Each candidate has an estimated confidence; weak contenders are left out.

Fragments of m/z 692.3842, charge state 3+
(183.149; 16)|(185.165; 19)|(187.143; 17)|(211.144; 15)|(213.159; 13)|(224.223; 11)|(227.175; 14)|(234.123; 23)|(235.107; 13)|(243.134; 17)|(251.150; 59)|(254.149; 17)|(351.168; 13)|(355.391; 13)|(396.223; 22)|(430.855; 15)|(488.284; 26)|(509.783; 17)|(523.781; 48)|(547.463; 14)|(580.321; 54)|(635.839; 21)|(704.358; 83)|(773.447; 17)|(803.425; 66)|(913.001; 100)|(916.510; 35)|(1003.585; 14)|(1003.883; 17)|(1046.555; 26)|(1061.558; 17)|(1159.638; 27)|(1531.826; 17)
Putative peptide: LHHRPLYELLVSEALER
Conf.: 90%
Mods: none | Elemental formula: C94H151N27O26 | Theoretical neutral mass: 2074.1324 Da | Error: -0.8 ppm | Intensity explained: 71% | Measured neutral mass: 2074.131 Da | Stretches of unproven order: L1-H2, H3-R4, P5-E8, S12-E13, A14-R17
Peaks accounted for:
(183.149; 16) <int PL-CO>|(185.165; 19) <int LV-CO>|(187.143; 17) <?>|(211.144; 15) <int PL>|(213.159; 13) <int LV>|(224.223; 11) <?>|(227.175; 14) <int LL>|(234.123; 23) <?>|(235.107; 13) <?>|(243.134; 17) <int EL>|(251.150; 59) <b2>|(254.149; 17) <?>|(351.168; 13) <?>|(355.391; 13) <?>|(396.223; 22) <?>|(430.855; 15) <?>|(488.284; 26) <y4>|(509.783; 17) <?>|(523.781; 48) <b8^2>|(547.463; 14) <?>|(580.321; 54) <b9^2>|(635.839; 21) <?>|(704.358; 83) <y6>|(773.447; 17) <?>|(803.425; 66) <y7>|(913.001; 100) <y15^2>|(916.510; 35) <y8>|(1003.585; 14) <?>|(1003.883; 17) <?>|(1046.555; 26) <b8>|(1061.558; 17) <?>|(1159.638; 27) <b9>|(1531.826; 17) <y13>

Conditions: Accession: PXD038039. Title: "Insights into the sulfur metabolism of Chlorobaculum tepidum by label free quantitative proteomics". The biological source of the sample is Chlorobaculum tepidum TLS. Sample details: material: whole cell lysate; time: 40 hours post incubation. Cleaved with trypsin. Ion dissociation was performed by HCD.